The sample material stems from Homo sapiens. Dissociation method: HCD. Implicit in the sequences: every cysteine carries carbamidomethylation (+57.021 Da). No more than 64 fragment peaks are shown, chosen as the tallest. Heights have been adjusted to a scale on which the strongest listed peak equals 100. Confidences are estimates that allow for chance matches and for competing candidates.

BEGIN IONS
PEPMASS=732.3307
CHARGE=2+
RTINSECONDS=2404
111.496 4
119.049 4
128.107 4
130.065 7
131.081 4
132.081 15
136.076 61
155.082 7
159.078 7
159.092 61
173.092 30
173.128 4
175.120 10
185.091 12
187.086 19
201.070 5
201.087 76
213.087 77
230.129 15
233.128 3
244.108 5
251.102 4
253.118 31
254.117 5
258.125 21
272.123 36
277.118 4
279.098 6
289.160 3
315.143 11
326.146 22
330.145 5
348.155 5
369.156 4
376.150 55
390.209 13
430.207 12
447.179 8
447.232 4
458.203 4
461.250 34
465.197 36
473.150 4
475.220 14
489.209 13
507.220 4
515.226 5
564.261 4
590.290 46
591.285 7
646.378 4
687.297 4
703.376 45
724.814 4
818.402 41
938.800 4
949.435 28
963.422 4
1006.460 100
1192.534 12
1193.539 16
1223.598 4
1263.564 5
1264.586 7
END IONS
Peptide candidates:
  AEAWGMDIEATNR, 99%
Modified residues: none
Monoisotopic mass: 1462.6511 Da
Precursor mass error: -2.9 ppm
Matched peaks: y9 1006.46 | b2 201.09 | imm W 159.09 | y5 590.29 | y6 703.38 | y7 818.40 | b3 272.12 | y4 461.25 | a2 173.09 | y8 949.44 | int AW 258.13 | y10 13C 1193.54 | int AW-28 230.13 | y8^2+ 475.22 | y3 390.21 | a4 430.21 | y10 1192.53 | int AWG 315.14 | y1 175.12 | b5 515.23 | int WG 244.11 | b3-18 254.12 | y11 1263.56 | b4 458.20 | y2 289.16